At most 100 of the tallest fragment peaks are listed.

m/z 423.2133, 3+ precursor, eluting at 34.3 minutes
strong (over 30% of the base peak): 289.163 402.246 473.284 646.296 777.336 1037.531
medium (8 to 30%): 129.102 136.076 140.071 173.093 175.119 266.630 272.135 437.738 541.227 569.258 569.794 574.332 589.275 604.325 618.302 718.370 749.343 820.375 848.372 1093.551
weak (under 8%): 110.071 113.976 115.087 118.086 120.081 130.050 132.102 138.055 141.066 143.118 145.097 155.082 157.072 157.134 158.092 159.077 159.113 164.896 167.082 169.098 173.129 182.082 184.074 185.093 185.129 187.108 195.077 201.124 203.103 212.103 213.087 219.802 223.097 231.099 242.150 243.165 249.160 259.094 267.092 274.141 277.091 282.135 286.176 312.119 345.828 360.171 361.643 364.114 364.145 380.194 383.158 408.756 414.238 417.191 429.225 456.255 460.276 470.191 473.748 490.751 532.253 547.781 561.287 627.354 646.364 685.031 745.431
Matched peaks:
  175.119 y1+ +R
  289.163 y2+ +N
  402.246 y3+ +I
  473.284 y4+ +A
  604.325 y5+ +M
  718.370 y7+ +GG
  437.738 y8++ +R
  1037.531 y9+ +Y
  569.794 y10++ +T
  231.099 b2+ +ET
  158.092 y1-NH3+
  272.135 y2-NH3+
  456.255 y4-NH3+
  429.225 y8-NH3++
  213.087 b2-H2O+
  532.253 b4-H2O+
  266.630 b4-H2O++
  589.275 b5-H2O+
  646.296 b6-H2O+
  777.336 b7-H2O+
  848.372 b8-H2O+
  203.103 a2+
  157.134 AI-CO internal
  185.129 AI internal
  136.076 immonium Y
Peptide: ETYRGGMAINR 99%
Chemical formula: C52H86N18O17S | Backbone bonds with an ion: 9 of 10 | Protein's organism: Homo sapiens | Observed mass: 1266.618 Da

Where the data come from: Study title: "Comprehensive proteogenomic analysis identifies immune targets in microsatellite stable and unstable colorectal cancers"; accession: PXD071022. Origin (species): Homo sapiens. Recorded for this sample: material: primary tumor tissue (colon); clinical group: colorectal adenocarcinoma; extract: HLA class I peptides (W6/32 immunoprecipitation). Prep note: protease digestion skipped. Note that the instrument was Orbitrap Ascend.